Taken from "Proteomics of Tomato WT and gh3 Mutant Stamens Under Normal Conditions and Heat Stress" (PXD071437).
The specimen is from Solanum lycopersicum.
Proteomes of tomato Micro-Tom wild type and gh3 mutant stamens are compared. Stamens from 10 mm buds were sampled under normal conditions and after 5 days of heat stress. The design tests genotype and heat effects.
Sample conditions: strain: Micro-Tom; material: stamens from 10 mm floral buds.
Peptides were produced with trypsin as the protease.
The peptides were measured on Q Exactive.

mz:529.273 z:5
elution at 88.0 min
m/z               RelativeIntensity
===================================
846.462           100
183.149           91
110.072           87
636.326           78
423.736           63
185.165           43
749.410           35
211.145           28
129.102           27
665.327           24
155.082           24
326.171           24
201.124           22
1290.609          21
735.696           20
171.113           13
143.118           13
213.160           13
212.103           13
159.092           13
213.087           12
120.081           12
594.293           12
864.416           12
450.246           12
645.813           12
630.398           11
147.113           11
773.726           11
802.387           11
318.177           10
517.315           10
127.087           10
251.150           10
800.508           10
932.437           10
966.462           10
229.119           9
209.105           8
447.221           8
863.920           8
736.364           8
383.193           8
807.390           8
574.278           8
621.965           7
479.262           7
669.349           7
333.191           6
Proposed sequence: LGGPIDILHLDAHPDIYHAFEGNK
Estimated confidence: 90%
Modifications: none | Chemical formula: C121H180N32O35 | Cleavages seen: 11 of 23 | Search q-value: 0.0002 | Measured neutral mass: 2641.329 Da | Order taken from the database: L1-G2, G3-I5, D6-L8, L10-H13, P14-Y17, G22-N23
Fragment ions: {"Imm-H": 110.072, "Imm-F": 120.081, "y1-H2O": 129.102, "a2": 143.118, "y1": 147.113, "b2": 171.113, "internal GGP": 212.103, "y3": 318.177, "internal PID": 326.171, "internal GPID": 383.193, "y4": 447.221, "internal DILH": 479.262, "y5": 594.293, "y16^3": 621.965, "y11^2": 645.813, "y6": 665.327, "y19^3": 735.696, "y7": 802.387, "y15^2": 863.920, "y15^2 isotope": 864.416, "y16^2": 932.437, "y11": 1290.609}